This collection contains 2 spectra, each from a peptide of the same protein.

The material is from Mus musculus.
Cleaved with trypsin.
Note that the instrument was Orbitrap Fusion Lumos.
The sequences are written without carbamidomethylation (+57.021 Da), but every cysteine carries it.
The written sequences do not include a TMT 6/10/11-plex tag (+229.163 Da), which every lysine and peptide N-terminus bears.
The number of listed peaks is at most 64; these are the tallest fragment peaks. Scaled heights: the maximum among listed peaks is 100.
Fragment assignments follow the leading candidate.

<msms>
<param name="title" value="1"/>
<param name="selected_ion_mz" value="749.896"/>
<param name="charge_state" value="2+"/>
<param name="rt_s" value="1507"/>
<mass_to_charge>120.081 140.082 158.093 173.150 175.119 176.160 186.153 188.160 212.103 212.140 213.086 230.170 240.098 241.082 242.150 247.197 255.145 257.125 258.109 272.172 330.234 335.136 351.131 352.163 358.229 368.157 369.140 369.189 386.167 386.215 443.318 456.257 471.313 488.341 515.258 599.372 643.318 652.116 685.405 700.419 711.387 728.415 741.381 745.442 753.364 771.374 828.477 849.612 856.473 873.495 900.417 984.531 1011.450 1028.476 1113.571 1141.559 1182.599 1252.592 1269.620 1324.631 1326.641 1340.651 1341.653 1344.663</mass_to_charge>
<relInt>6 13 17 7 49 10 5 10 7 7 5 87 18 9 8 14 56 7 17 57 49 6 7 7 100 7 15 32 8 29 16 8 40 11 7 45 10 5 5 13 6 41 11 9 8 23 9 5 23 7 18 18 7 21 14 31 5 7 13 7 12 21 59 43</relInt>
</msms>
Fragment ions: y1 = 175.119, y2 = 272.172, y3 = 386.215, y4 = 515.258, y5 = 643.318, y6 = 771.374, y7 = 900.417, y8 = 1028.476, y9 = 1141.559, b1 = 358.229, b2 = 471.313, b3 = 599.372, b4 = 728.415, b5 = 856.473, b6 = 984.531, b7 = 1113.571, y1-NH3 = 158.093, y2-NH3 = 255.145, y3-NH3 = 369.189, y6-H2O = 753.364, y8-NH3 = 1011.450, b4-NH3 = 711.387, a1 = 330.234, a2 = 443.318, a4 = 700.419, a5 = 828.477, precursor-NH3++ = 741.381, int NP = 212.103, int QE-H2O = 240.098, int LQ = 242.150, int QQ = 257.125, int QE = 258.109, int QEQ-H2O = 368.157, int QEQ = 386.167, tag ion = 230.170
Possible peptides:
- QLQEQQENPR | very strong, 99%

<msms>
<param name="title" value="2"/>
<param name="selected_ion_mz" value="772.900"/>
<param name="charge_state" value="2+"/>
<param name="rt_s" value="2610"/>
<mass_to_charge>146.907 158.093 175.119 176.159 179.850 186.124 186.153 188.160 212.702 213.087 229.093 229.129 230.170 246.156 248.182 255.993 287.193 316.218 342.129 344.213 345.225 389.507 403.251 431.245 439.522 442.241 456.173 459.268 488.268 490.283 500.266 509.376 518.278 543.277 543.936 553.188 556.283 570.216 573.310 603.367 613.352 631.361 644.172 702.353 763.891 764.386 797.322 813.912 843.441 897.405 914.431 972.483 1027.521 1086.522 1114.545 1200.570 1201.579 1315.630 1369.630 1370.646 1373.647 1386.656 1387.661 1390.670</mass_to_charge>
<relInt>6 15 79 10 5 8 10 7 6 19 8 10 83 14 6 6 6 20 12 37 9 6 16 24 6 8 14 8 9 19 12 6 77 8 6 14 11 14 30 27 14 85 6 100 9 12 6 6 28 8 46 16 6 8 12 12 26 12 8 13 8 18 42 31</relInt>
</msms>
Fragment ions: y1 = 175.119, y2 = 246.156, y3 = 345.225, y4 = 459.268, y5 = 573.310, y6 = 702.353, y8 = 914.431, y9 = 1027.521, y10 = 1114.545, y11 = 1201.579, b1 = 344.213, b2 = 431.245, b3 = 518.278, b4 = 631.361, b6 = 843.441, b7 = 972.483, b8 = 1086.522, b9 = 1200.570, y1-NH3 = 158.093, y2-NH3 = 229.129, y4-NH3 = 442.241, y5-NH3 = 556.283, y8-NH3 = 897.405, b3-H2O = 500.266, b4-H2O = 613.352, a1 = 316.218, a2 = 403.251, a3 = 490.283, a4 = 603.367, precursor-H2O++ = 763.891, precursor-NH3++ = 764.386, int PD = 213.087, int NN = 229.093, int PDE = 342.129, int PDEN = 456.173, int PDENN = 570.216, tag ion = 230.170
Possible peptides:
- NSSLPDENNVAR | very strong, 99%

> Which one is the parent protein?
Ecotropic viral integration site 5 like (Evi5l, H3BKQ3).

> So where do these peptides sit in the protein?
QLQEQQENPR (453-462), NSSLPDENNVAR (503-514).

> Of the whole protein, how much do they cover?
3% (22 of 808 residues).